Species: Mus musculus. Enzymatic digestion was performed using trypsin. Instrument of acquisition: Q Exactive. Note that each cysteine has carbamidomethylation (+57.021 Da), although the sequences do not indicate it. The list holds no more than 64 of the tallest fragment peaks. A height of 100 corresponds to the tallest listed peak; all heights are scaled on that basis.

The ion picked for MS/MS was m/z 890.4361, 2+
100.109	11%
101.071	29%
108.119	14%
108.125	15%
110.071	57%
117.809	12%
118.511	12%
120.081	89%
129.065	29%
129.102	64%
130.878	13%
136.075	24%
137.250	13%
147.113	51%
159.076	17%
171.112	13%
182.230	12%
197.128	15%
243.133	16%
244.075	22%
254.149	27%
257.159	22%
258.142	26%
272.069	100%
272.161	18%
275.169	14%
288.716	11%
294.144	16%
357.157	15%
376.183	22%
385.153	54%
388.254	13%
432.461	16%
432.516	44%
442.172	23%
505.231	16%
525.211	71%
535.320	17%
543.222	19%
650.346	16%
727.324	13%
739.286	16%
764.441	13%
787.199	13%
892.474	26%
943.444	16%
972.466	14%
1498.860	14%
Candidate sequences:
- [-17.0265]-QCIGTMTIEIDFLQK [high]
Mods: cyclisation to pyroglutamate on the N-terminus
Molecular formula: C78H126N18O25S2
Precursor mass error: -0.4 ppm
Bonds covered: 10 of 14
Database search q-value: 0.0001
From protein: Vesicle-fusing ATPase (Nsf, P46460)
Location: 90-104
Species: Mus musculus
Residues the ladder does not order: Q1-C2, M6-I8, E9-I10
Ions assigned:
| m/z | ion |
|---|---|
| 272.07 | b2 |
| 120.08 | imm F |
| 525.21 | b5-H2O |
| 129.10 | y1-H2O |
| 385.15 | b3 |
| 147.11 | y1 |
| 101.07 | imm Q |
| 254.15 | internal IGT-H2O |
| 258.14 | y2-NH3 |
| 892.47 | y7 |
| 442.17 | b4 |
| 244.08 | a2 |
| 376.18 | internal IDF |
| 257.16 | y2-H2O |
| 543.22 | b5 |
| 272.16 | internal IGT |
| 159.08 | internal GT |
| 535.32 | y4 |
| 505.23 | internal EIDF |
| 650.35 | y5 |
| 243.13 | internal IE |
| 357.16 | a3 |
| 275.17 | y2 |
| 388.25 | y3 |
| 171.11 | internal IG |